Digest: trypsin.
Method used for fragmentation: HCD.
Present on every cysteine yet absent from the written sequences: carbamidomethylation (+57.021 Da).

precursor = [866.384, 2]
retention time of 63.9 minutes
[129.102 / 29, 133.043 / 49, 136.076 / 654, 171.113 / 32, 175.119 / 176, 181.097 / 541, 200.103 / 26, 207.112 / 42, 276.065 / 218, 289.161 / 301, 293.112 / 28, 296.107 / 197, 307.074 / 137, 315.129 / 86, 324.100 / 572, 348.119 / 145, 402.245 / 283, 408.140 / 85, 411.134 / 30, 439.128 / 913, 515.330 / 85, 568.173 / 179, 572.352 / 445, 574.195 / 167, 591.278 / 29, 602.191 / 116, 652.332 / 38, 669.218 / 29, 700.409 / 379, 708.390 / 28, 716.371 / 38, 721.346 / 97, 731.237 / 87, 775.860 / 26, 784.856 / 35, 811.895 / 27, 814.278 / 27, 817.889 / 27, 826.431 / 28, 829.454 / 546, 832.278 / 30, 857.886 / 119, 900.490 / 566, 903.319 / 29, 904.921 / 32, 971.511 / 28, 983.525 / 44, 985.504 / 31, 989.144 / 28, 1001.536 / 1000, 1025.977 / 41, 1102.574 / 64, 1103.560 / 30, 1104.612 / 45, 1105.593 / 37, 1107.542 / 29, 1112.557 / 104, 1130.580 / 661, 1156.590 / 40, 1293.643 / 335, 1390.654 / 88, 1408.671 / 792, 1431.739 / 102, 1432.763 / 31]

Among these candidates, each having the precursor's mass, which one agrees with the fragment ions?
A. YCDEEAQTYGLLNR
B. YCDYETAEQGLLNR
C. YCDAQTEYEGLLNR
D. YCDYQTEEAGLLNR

B.

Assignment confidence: near certain, 99%
Assignments:
* 133.043 = immonium C(cam)
* 136.076 = immonium Y
* 171.113 = GL internal
* 175.119 = y1
* 276.065 = CD internal
* 289.161 = y2
* 293.112 = YE internal
* 296.107 = a2
* 315.129 = EQG internal
* 324.100 = b2
* 402.245 = y3
* 408.140 = DYE internal
* 411.134 = a3
* 439.128 = b3
* 515.330 = y4
* 568.173 = CDYE internal
* 572.352 = y5
* 574.195 = a4
* 602.191 = b4
* 700.409 = y6
* 731.237 = b5
* 784.856 = y13++
* 814.278 = b6-H2O
* 829.454 = y7
* 832.278 = b6
* 900.490 = y8
* 903.319 = b7
* 983.525 = y9-H2O
* 1001.536 = y9
* 1130.580 = y10
* 1293.643 = y11
* 1390.654 = y12-H2O
* 1408.671 = y12